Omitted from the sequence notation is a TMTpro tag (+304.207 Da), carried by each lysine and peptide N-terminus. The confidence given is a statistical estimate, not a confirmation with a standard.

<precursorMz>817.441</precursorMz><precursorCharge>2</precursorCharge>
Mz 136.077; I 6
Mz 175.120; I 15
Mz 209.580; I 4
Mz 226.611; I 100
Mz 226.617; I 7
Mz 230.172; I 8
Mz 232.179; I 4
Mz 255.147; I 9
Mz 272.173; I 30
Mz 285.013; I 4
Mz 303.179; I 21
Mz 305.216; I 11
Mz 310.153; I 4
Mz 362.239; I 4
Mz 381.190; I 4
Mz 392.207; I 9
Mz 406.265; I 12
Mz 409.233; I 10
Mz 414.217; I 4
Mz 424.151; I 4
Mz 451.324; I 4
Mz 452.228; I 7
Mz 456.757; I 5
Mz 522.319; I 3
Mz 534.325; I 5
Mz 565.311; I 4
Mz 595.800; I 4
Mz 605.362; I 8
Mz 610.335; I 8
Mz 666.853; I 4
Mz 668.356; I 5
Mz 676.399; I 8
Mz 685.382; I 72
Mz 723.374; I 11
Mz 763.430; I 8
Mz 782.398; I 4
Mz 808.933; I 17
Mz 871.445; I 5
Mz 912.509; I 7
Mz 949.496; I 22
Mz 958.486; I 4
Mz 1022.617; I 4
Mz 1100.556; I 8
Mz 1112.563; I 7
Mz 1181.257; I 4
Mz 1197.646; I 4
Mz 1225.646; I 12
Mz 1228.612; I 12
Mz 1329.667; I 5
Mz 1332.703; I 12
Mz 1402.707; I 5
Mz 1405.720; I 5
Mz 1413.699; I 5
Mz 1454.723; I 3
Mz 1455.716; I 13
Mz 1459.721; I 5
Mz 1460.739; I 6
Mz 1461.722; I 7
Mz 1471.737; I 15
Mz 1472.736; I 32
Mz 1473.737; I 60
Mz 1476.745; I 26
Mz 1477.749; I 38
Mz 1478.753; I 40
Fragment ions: 175.12 y1+ | 272.17 y2+ | 409.23 y3+ | 522.32 y4+ | 685.38 y5+ | 871.45 y7+ | 958.49 y8+ | 1100.56 y10+ | 1228.61 y11+ | 406.27 b1+ | 534.33 b2+ | 605.36 b3+ | 676.40 b4+ | 763.43 b5+ | 949.50 b7+ | 1112.56 b8+ | 1225.65 b9+ | 255.15 y2-NH3+ | 392.21 y3-NH3+ | 668.36 y5-NH3+ | 782.40 y6-H2O+ | 1197.65 a9+ | 808.93 parent-NH3++ | 414.22 int(YLH) | 136.08 Imm-Y | 305.22 intact tag
Interpretation: TQAASADYLHPR
Estimated probability: 99%
PTMs: only the fixed ones
Explained intensity: 38%
Bond coverage: 10 of 11
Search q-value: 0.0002
Taxon: Mus musculus
Precursor neutral mass: 1632.867 Da
Order not shown by the fragments: A6-D7

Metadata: Species sampled: Mus musculus. Recorded for this sample: run type: fraction series; material: neocortex; fraction: basic pH fraction 54. The proteins underwent trypsin digestion. Data were collected with HCD fragmentation on Orbitrap Exploris 480.